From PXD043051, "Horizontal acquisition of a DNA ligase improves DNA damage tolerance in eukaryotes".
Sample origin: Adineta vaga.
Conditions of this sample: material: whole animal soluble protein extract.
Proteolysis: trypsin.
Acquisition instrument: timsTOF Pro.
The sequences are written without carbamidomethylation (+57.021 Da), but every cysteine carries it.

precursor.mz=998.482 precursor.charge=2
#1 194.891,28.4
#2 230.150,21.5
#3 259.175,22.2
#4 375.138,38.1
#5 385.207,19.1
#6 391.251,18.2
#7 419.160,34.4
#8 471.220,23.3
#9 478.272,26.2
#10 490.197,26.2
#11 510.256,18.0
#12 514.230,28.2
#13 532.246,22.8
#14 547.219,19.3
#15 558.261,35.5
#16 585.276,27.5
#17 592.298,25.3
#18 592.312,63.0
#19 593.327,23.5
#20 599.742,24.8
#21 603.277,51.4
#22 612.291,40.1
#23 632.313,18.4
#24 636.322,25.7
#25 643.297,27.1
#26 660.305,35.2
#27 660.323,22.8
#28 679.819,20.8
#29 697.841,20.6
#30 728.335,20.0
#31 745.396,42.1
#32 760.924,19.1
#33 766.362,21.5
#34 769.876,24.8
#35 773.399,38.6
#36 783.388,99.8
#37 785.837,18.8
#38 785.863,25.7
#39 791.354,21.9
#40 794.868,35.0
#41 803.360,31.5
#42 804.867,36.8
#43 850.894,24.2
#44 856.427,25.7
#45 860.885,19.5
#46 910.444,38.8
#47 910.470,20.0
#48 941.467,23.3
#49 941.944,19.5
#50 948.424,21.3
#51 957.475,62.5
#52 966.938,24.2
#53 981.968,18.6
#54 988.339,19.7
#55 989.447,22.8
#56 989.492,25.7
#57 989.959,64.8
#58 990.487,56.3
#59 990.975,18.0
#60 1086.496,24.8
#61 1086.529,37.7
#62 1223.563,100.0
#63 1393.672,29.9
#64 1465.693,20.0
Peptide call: LGMETAGIHETTYNSIMK (very strong, 99%)
Elemental formula: C85H138N22O29S2
Matched intensity: 52%
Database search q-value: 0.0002
Order not shown by the fragments: G2-E4, T12-Y13, I16-K18
Peak labels: 419.160 internal GMET, 478.272 y_4, 514.230 b_5-H2O, 532.246 b_5, 585.276 b_6-H2O, 592.312 y_5, 603.277 b_6, 612.291 y_10++, 632.313 a_7, 660.305 b_7, 660.323 y_11-NH3++, 745.396 a_8, 773.399 b_8, 783.388 y_14++, 803.360 b_15++, 850.894 b_16-H2O++, 856.427 y_7, 910.444 b_9, 941.944 y_17++, 957.475 y_8, 989.492 prec-H2O++, 989.959 prec-NH3++, 1086.529 y_9, 1223.563 y_10, 1393.672 y_12